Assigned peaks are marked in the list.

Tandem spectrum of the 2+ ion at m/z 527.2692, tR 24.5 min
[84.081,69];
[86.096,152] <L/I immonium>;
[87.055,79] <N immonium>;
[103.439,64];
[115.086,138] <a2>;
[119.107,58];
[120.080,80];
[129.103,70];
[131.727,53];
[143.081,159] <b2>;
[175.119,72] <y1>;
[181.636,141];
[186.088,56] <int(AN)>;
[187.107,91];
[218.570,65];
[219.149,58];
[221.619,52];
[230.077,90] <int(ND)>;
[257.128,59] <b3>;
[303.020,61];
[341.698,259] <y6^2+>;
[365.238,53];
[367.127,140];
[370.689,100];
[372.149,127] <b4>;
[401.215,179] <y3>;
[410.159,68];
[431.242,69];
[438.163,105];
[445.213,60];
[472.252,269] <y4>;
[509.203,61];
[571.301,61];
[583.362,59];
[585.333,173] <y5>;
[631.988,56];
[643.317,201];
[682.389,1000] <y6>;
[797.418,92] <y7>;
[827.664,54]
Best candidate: AANDPIAPER
Certainty: high, 99%
Elemental formula: C44H72N14O16
Precursor mass error: -1.2 ppm
Backbone bonds with an ion: 7 of 9

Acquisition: The biological material was derived from Arabidopsis thaliana. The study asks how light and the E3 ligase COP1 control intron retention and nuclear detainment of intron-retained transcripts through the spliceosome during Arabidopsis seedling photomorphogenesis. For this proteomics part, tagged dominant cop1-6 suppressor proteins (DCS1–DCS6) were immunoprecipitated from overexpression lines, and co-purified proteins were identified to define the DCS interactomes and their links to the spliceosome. Recorded for this sample: genotype: DCS1 overexpression (YFP tag); treatment: immunoprecipitation bait DCS1 (YFP tag). The digest was prepared with trypsin. For these measurements the instrument was Orbitrap Fusion and fragmentation was done by HCD.